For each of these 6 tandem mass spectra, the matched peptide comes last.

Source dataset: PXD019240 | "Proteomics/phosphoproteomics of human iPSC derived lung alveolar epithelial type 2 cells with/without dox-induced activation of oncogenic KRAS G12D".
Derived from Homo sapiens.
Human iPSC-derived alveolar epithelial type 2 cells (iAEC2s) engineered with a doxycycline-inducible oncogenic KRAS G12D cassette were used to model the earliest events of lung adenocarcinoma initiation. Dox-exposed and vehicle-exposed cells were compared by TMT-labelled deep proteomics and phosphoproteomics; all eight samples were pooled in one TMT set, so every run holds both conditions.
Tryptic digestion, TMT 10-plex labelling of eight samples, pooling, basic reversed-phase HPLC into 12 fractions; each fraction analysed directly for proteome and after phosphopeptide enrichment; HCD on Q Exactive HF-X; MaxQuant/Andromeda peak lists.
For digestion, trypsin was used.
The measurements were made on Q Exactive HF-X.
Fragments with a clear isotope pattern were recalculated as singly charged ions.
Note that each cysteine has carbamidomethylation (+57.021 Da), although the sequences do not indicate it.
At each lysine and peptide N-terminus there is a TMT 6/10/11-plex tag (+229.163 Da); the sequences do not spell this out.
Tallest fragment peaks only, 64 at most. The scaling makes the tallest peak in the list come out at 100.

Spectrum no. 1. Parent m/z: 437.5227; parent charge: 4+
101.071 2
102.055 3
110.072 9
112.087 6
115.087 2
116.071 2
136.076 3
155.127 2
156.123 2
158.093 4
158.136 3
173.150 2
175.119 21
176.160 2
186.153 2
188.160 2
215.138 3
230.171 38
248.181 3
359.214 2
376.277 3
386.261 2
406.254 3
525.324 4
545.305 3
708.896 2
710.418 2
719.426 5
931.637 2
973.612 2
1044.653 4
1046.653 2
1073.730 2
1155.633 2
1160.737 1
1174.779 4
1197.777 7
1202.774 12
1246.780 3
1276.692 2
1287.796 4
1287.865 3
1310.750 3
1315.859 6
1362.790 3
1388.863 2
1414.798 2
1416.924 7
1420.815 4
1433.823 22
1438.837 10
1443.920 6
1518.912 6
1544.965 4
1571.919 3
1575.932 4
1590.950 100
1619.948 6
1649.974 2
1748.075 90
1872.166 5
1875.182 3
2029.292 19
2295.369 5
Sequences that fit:
1. EKKELQER (probable)
2. EKKEIQER (outside chance)
Leucine and isoleucine cannot be told apart here.
Bonds covered: 6 of 7 | Measured neutral mass: 1746.062 Da
Fragment assignments (top candidate):
101.071 2 Imm-Q
102.055 3 Imm-E
110.072 9 ?
112.087 6 Imm-R-NH3
115.087 2 ?
116.071 2 ?
136.076 3 ?
155.127 2 ?
156.123 2 ?
158.093 4 y1-NH3
158.136 3 ?
173.150 2 ?
175.119 21 y1
176.160 2 ?
186.153 2 ?
188.160 2 ?
215.138 3 ?
230.171 38 tag ion
248.181 3 ?
359.214 2 b1
376.277 3 ?
386.261 2 ?
406.254 3 ?
525.324 4 ?
545.305 3 y4
708.896 2 ?
710.418 2 ?
719.426 5 ?
931.637 2 ?
973.612 2 ?
1044.653 4 ?
1046.653 2 ?
1073.730 2 b3
1155.633 2 ?
1160.737 1 ?
1174.779 4 a4
1197.777 7 ?
1202.774 12 b4
1246.780 3 ?
1276.692 2 ?
1287.796 4 ?
1287.865 3 a5
1310.750 3 ?
1315.859 6 b5
1362.790 3 ?
1388.863 2 y7
1414.798 2 ?
1416.924 7 ?
1420.815 4 ?
1433.823 22 ?
1438.837 10 ?
1443.920 6 b6
1518.912 6 ?
1544.965 4 ?
1571.919 3 ?
1575.932 4 ?
1590.950 100 ?
1619.948 6 ?
1649.974 2 ?
1748.075 90 ?
1872.166 5 ?
1875.182 3 ?
2029.292 19 ?
2295.369 5 ?

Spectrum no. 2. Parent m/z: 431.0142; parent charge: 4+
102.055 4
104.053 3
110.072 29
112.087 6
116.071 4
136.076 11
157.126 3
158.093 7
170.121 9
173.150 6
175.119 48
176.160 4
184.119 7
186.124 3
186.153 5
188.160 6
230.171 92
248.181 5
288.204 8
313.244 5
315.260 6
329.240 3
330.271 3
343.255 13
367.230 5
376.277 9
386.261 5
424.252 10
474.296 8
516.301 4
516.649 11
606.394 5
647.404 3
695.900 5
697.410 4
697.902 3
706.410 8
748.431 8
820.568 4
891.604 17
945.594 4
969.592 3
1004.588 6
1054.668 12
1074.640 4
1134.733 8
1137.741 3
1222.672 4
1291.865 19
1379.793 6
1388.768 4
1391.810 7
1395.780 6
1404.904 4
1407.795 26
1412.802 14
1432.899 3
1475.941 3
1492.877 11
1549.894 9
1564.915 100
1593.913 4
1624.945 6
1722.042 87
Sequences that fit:
1. LMNKEKDR (probable)
Bonds covered: 5 of 7 | Organism: Homo sapiens | Measured neutral mass: 1720.028 Da
Fragment assignments:
102.055 4 Imm-E
104.053 3 Imm-M
110.072 29 ?
112.087 6 Imm-R-NH3
116.071 4 ?
136.076 11 ?
157.126 3 ?
158.093 7 y1-NH3
170.121 9 ?
173.150 6 ?
175.119 48 y1
176.160 4 ?
184.119 7 ?
186.124 3 ?
186.153 5 ?
188.160 6 ?
230.171 92 tag ion
248.181 5 ?
288.204 8 ?
313.244 5 ?
315.260 6 a1
329.240 3 ?
330.271 3 ?
343.255 13 b1
367.230 5 ?
376.277 9 ?
386.261 5 ?
424.252 10 ?
474.296 8 b2
516.301 4 ?
516.649 11 ?
606.394 5 ?
647.404 3 y3
695.900 5 ?
697.410 4 ?
697.902 3 ?
706.410 8 ?
748.431 8 ?
820.568 4 ?
891.604 17 ?
945.594 4 b4
969.592 3 ?
1004.588 6 ?
1054.668 12 ?
1074.640 4 b5
1134.733 8 ?
1137.741 3 ?
1222.672 4 ?
1291.865 19 ?
1379.793 6 ?
1388.768 4 ?
1391.810 7 ?
1395.780 6 ?
1404.904 4 ?
1407.795 26 ?
1412.802 14 ?
1432.899 3 ?
1475.941 3 ?
1492.877 11 ?
1549.894 9 ?
1564.915 100 ?
1593.913 4 ?
1624.945 6 ?
1722.042 87 ?

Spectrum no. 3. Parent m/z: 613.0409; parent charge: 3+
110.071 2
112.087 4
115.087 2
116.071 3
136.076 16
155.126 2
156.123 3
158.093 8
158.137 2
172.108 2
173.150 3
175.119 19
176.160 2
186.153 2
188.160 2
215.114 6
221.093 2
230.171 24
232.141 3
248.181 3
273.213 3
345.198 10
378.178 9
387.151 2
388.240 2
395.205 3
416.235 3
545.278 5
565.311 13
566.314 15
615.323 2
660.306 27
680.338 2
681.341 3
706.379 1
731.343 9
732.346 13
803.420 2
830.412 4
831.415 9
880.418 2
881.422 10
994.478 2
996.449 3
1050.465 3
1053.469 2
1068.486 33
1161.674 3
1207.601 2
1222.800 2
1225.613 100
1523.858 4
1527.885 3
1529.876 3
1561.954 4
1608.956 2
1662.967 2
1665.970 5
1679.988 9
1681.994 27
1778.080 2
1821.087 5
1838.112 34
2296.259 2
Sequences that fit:
1. MKFKPNQTR (probable)
Bonds covered: 3 of 8 | Measured neutral mass: 1836.101 Da
Fragment assignments:
110.071 2 ?
112.087 4 Imm-R-NH3
115.087 2 ?
116.071 3 ?
136.076 16 ?
155.126 2 ?
156.123 3 ?
158.093 8 y1-NH3
158.137 2 ?
172.108 2 ?
173.150 3 ?
175.119 19 y1
176.160 2 ?
186.153 2 ?
188.160 2 ?
215.114 6 ?
221.093 2 ?
230.171 24 tag ion
232.141 3 ?
248.181 3 ?
273.213 3 ?
345.198 10 ?
378.178 9 ?
387.151 2 ?
388.240 2 ?
395.205 3 ?
416.235 3 ?
545.278 5 ?
565.311 13 ?
566.314 15 ?
615.323 2 y5
660.306 27 ?
680.338 2 ?
681.341 3 ?
706.379 1 ?
731.343 9 ?
732.346 13 ?
803.420 2 ?
830.412 4 ?
831.415 9 ?
880.418 2 ?
881.422 10 ?
994.478 2 ?
996.449 3 ?
1050.465 3 ?
1053.469 2 ?
1068.486 33 ?
1161.674 3 ?
1207.601 2 ?
1222.800 2 b4
1225.613 100 ?
1523.858 4 ?
1527.885 3 ?
1529.876 3 ?
1561.954 4 b7
1608.956 2 ?
1662.967 2 ?
1665.970 5 ?
1679.988 9 ?
1681.994 27 ?
1778.080 2 ?
1821.087 5 ?
1838.112 34 ?
2296.259 2 ?

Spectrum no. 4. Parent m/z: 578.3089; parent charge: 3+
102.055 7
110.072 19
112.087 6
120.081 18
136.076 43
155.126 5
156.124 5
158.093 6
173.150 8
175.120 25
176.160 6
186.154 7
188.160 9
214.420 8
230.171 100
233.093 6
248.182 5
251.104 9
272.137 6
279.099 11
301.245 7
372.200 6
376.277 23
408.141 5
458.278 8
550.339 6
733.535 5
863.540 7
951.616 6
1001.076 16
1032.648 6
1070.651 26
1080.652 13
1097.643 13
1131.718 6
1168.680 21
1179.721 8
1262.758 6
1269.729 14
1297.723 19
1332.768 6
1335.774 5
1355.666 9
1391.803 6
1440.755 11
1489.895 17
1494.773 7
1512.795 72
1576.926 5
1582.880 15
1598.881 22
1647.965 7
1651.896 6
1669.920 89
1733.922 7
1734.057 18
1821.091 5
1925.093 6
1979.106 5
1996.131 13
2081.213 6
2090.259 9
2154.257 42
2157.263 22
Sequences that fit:
1. FKESFAEM[+15.9949]NR (probable)
Bonds covered: 5 of 9 | Organism: Homo sapiens | Measured neutral mass: 1731.905 Da
Fragment assignments:
102.055 7 Imm-E
110.072 19 ?
112.087 6 Imm-R-NH3
120.081 18 Imm-F
136.076 43 ?
155.126 5 ?
156.124 5 ?
158.093 6 y1-NH3
173.150 8 ?
175.120 25 y1
176.160 6 ?
186.154 7 ?
188.160 9 ?
214.420 8 ?
230.171 100 tag ion
233.093 6 ?
248.182 5 ?
251.104 9 ?
272.137 6 y2-NH3
279.099 11 ?
301.245 7 ?
372.200 6 y3-CH4SO
376.277 23 ?
408.141 5 ?
458.278 8 ?
550.339 6 ?
733.535 5 ?
863.540 7 b3
951.616 6 ?
1001.076 16 ?
1032.648 6 ?
1070.651 26 ?
1080.652 13 ?
1097.643 13 b5
1131.718 6 ?
1168.680 21 b6
1179.721 8 ?
1262.758 6 ?
1269.729 14 a7
1297.723 19 b7
1332.768 6 ?
1335.774 5 ?
1355.666 9 ?
1391.803 6 ?
1440.755 11 ?
1489.895 17 ?
1494.773 7 ?
1512.795 72 ?
1576.926 5 ?
1582.880 15 ?
1598.881 22 ?
1647.965 7 ?
1651.896 6 ?
1669.920 89 ?
1733.922 7 ?
1734.057 18 ?
1821.091 5 ?
1925.093 6 ?
1979.106 5 ?
1996.131 13 ?
2081.213 6 ?
2090.259 9 ?
2154.257 42 ?
2157.263 22 ?

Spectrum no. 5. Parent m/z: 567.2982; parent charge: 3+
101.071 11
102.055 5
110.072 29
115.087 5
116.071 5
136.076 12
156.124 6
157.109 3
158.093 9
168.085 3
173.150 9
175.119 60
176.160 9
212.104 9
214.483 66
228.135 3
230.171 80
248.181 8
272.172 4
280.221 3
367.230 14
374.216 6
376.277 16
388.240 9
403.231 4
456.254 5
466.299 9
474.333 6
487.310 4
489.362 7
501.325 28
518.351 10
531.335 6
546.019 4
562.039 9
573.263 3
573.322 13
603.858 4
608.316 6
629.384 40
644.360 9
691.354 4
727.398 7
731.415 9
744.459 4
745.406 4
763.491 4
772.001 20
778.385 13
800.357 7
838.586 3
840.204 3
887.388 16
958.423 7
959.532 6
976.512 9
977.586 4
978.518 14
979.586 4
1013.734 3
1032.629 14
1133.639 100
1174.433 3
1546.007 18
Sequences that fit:
1. TGIQIASSSSYSNR (secure)
Bonds covered: 7 of 13 | Organism: Homo sapiens | Measured neutral mass: 1698.873 Da
Fragment assignments:
101.071 11 Imm-Q
102.055 5 ?
110.072 29 ?
115.087 5 ?
116.071 5 ?
136.076 12 Imm-Y
156.124 6 ?
157.109 3 y1-H2O
158.093 9 y1-NH3
168.085 3 ?
173.150 9 ?
175.119 60 y1
176.160 9 ?
212.104 9 ?
214.483 66 ?
228.135 3 ?
230.171 80 tag ion
248.181 8 ?
272.172 4 ?
280.221 3 ?
367.230 14 ?
374.216 6 ?
376.277 16 ?
388.240 9 b2
403.231 4 ?
456.254 5 ?
466.299 9 ?
474.333 6 ?
487.310 4 ?
489.362 7 ?
501.325 28 b3
518.351 10 ?
531.335 6 ?
546.019 4 ?
562.039 9 ?
573.263 3 ?
573.322 13 ?
603.858 4 ?
608.316 6 ?
629.384 40 b4
644.360 9 ?
691.354 4 ?
727.398 7 ?
731.415 9 ?
744.459 4 ?
745.406 4 ?
763.491 4 ?
772.001 20 ?
778.385 13 ?
800.357 7 y7
838.586 3 ?
840.204 3 ?
887.388 16 y8
958.423 7 y9
959.532 6 ?
976.512 9 ?
977.586 4 ?
978.518 14 ?
979.586 4 ?
1013.734 3 ?
1032.629 14 ?
1133.639 100 ?
1174.433 3 ?
1546.007 18 ?

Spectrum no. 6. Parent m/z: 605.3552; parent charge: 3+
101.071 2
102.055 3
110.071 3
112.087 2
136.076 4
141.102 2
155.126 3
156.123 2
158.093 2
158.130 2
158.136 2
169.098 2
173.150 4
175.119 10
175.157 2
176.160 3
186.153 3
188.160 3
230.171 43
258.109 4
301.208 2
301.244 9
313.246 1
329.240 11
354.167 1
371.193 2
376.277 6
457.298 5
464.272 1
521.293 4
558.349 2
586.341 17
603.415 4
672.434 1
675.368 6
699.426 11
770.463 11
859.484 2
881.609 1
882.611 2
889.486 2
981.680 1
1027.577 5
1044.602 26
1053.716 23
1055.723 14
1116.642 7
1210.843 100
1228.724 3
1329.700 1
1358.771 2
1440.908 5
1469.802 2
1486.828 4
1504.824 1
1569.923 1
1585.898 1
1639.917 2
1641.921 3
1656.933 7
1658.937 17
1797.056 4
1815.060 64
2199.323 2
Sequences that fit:
1. VQELAPASGEKAR (secure)
Bonds covered: 7 of 12 | Organism: Homo sapiens | Measured neutral mass: 1813.044 Da
Fragment assignments:
101.071 2 Imm-Q
102.055 3 Imm-E
110.071 3 ?
112.087 2 Imm-R-NH3
136.076 4 ?
141.102 2 ?
155.126 3 ?
156.123 2 ?
158.093 2 y1-NH3
158.130 2 ?
158.136 2 ?
169.098 2 ?
173.150 4 ?
175.119 10 y1
175.157 2 ?
176.160 3 ?
186.153 3 ?
188.160 3 ?
230.171 43 tag ion
258.109 4 ?
301.208 2 ?
301.244 9 a1
313.246 1 ?
329.240 11 b1
354.167 1 ?
371.193 2 internal QEL
376.277 6 ?
457.298 5 b2
464.272 1 ?
521.293 4 ?
558.349 2 a3
586.341 17 b3
603.415 4 y3
672.434 1 ?
675.368 6 ?
699.426 11 b4
770.463 11 b5
859.484 2 y6-NH3
881.609 1 ?
882.611 2 ?
889.486 2 ?
981.680 1 ?
1027.577 5 y8-NH3
1044.602 26 y8
1053.716 23 ?
1055.723 14 ?
1116.642 7 ?
1210.843 100 ?
1228.724 3 y10
1329.700 1 ?
1358.771 2 ?
1440.908 5 ?
1469.802 2 ?
1486.828 4 ?
1504.824 1 ?
1569.923 1 ?
1585.898 1 ?
1639.917 2 ?
1641.921 3 ?
1656.933 7 ?
1658.937 17 ?
1797.056 4 ?
1815.060 64 ?
2199.323 2 ?